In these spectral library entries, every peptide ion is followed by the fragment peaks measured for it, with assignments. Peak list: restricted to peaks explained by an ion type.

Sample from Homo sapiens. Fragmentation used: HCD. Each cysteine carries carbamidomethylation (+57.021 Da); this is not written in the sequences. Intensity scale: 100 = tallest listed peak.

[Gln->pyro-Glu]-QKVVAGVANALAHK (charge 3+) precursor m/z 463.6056
```text
110.072=82 (imm(H))
129.103=100 (y1-H2O)
130.086=13 (y1-NH3)
147.113=26 (y1)
222.124=11 (b2-H2O)
228.134=11 (int. VAG)
240.134=47 (b2)
257.122=8 (int. ANA)
266.162=27 (y2-H2O)
284.172=51 (y2)
299.172=10 (int. NAL)
321.194=17 (b3-H2O)
322.188=6 (int. LAH)
327.200=12 (int. VVAG)
339.202=29 (b3)
355.208=33 (y3)
438.271=18 (b4)
468.291=16 (y4)
538.334=14 (a6)
539.328=41 (y5)
566.331=50 (b6)
636.346=14 (y6-NH3)
653.375=30 (y6)
665.397=19 (b7)
707.380=12 (y7-NH3)
724.411=29 (y7)
```
Conf.: almost certain, 99%

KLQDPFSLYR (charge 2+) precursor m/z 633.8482
```text
120.081=2 (imm(F))
136.076=3 (imm(Y))
158.093=2 (y1-NH3)
175.120=9 (y1)
224.176=6 (b2-H2O)
225.160=2 (b2-NH3)
242.150=1 (int. LQ)
242.187=3 (b2)
244.095=2 (int. QD)
321.157=1 (y2-NH3)
338.182=1 (y2)
352.237=7 (b3-H2O)
357.178=2 (int. LQD)
370.246=2 (b3)
468.249=2 (b4-NH3)
485.271=13 (b4)
538.300=2 (y4)
764.416=2 (y6-H2O)
765.396=2 (y6-NH3)
782.424=100 (y6)
897.454=8 (y7)
1008.485=6 (y8-NH3)
1025.514=14 (y8)
1138.603=10 (y9)
```
Conf.: almost certain, 99%

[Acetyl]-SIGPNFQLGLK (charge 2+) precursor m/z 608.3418
```text
120.082=4 (imm(F))
127.087=14 (int. GP-CO)
129.103=10 (y1-H2O)
130.087=8 (y1-NH3)
147.113=22 (y1)
155.082=8 (int. GP)
171.113=8 (int. IG)
184.110=2 (int. PN-CO)
212.104=14 (int. PN)
215.140=8 (a2)
225.124=54 (b2-H2O)
243.135=34 (b2)
260.198=7 (y2)
269.125=4 (int. GPN)
300.156=20 (b3)
317.219=27 (y3)
359.172=4 (int. PNF)
416.194=4 (int. GPNF)
430.302=28 (y4)
450.256=10 (y8-NH3(2+))
458.768=96 (y8(2+))
478.769=16 (y9-NH3(2+))
487.283=40 (y9(2+))
541.337=4 (y5-NH3)
543.818=11 (y10(2+))
558.364=19 (y5)
600.317=3 (int. PNFQL)
640.310=12 (b6-H2O)
657.338=9 (int. PNFQLG)
705.432=45 (y6)
819.473=43 (y7)
916.526=100 (y8)
956.528=4 (y9-NH3)
973.549=94 (y9)
```
Conf.: almost certain, 99%

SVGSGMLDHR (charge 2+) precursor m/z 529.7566
```text
110.071=9 (imm(H))
159.113=100 (a2)
175.120=28 (y1)
187.108=33 (b2)
226.120=3 (b3-H2O)
244.130=14 (b3)
312.178=60 (y2)
370.171=3 (b5-H2O)
436.708=3 (y8(2+))
540.289=9 (y4)
671.330=10 (y5)
728.351=20 (y6)
815.379=11 (y7)
854.401=5 (y8-H2O)
872.406=78 (y8)
```
Conf.: almost certain, 99%

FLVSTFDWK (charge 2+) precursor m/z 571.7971
```text
84.081=12 (imm(K-NH3))
86.097=100 (imm(L/I))
120.081=82 (imm(F))
129.102=35 (y1-H2O)
130.086=6 (y1-NH3)
147.113=12 (y1)
159.092=7 (imm(W))
233.165=56 (a2)
249.124=2 (int. TF)
261.160=35 (b2)
263.101=1 (int. FD)
316.165=1 (y2-NH3)
333.192=21 (y2)
364.151=2 (int. TFD)
448.219=3 (y3)
451.181=7 (int. STFD)
595.290=5 (y4)
696.335=5 (y5)
783.369=22 (y6)
882.437=26 (y7)
995.517=2 (y8)
```
Conf.: almost certain, 99%